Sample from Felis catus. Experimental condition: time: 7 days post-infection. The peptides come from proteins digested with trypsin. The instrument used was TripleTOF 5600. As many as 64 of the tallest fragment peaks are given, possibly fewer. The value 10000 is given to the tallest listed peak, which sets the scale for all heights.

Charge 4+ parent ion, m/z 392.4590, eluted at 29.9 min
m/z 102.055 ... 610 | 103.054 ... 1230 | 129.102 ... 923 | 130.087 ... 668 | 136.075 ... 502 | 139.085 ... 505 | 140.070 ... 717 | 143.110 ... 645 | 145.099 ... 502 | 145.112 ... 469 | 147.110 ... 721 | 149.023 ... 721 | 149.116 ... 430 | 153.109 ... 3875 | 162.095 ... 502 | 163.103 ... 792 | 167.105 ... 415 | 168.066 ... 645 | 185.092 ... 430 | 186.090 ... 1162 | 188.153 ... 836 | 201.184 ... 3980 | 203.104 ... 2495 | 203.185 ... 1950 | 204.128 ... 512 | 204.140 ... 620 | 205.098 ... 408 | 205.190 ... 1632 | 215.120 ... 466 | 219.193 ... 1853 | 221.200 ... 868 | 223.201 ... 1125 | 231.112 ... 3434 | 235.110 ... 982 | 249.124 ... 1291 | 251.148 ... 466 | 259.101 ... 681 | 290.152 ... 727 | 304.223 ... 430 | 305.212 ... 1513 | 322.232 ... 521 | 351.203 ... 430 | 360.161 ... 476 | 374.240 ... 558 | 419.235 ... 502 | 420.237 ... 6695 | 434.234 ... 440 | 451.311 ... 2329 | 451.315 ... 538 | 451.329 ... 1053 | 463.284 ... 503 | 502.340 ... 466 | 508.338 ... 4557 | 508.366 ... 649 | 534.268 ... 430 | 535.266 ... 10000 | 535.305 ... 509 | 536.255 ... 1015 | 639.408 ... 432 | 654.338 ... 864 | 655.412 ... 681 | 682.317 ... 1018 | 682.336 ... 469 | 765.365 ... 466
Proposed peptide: (+304.21)-DDFTEFGK(+304.21)
Confidence in the match: 99%
Modified residues: an iTRAQ 8-plex tag on the N-terminus and an iTRAQ 8-plex tag on K8
Matched intensity: 34%
Protein's organism: Felis catus
Order not fixed by the main ion series: T4-E5
Labelled peaks:
m/z 102.055 ... 610 (imm(E)) | 103.054 ... 1230 (n/a) | 129.102 ... 923 (n/a) | 130.087 ... 668 (n/a) | 136.075 ... 502 (n/a) | 139.085 ... 505 (n/a) | 140.070 ... 717 (n/a) | 143.110 ... 645 (n/a) | 145.099 ... 502 (n/a) | 145.112 ... 469 (n/a) | 147.110 ... 721 (n/a) | 149.023 ... 721 (n/a) | 149.116 ... 430 (n/a) | 153.109 ... 3875 (n/a) | 162.095 ... 502 (n/a) | 163.103 ... 792 (n/a) | 167.105 ... 415 (n/a) | 168.066 ... 645 (n/a) | 185.092 ... 430 (n/a) | 186.090 ... 1162 (n/a) | 188.153 ... 836 (n/a) | 201.184 ... 3980 (n/a) | 203.104 ... 2495 (n/a) | 203.185 ... 1950 (n/a) | 204.128 ... 512 (n/a) | 204.140 ... 620 (n/a) | 205.098 ... 408 (n/a) | 205.190 ... 1632 (n/a) | 215.120 ... 466 (n/a) | 219.193 ... 1853 (n/a) | 221.200 ... 868 (n/a) | 223.201 ... 1125 (n/a) | 231.112 ... 3434 (n/a) | 235.110 ... 982 (n/a) | 249.124 ... 1291 (n/a) | 251.148 ... 466 (n/a) | 259.101 ... 681 (n/a) | 290.152 ... 727 (n/a) | 304.223 ... 430 (n/a) | 305.212 ... 1513 (tag ion) | 322.232 ... 521 (n/a) | 351.203 ... 430 (n/a) | 360.161 ... 476 (n/a) | 374.240 ... 558 (n/a) | 419.235 ... 502 (n/a) | 420.237 ... 6695 (b1) | 434.234 ... 440 (n/a) | 451.311 ... 2329 (n/a) | 451.315 ... 538 (y1) | 451.329 ... 1053 (n/a) | 463.284 ... 503 (n/a) | 502.340 ... 466 (n/a) | 508.338 ... 4557 (y2) | 508.366 ... 649 (n/a) | 534.268 ... 430 (n/a) | 535.266 ... 10000 (b2) | 535.305 ... 509 (n/a) | 536.255 ... 1015 (n/a) | 639.408 ... 432 (n/a) | 654.338 ... 864 (a3) | 655.412 ... 681 (y3) | 682.317 ... 1018 (n/a) | 682.336 ... 469 (b3) | 765.365 ... 466 (b4-H2O)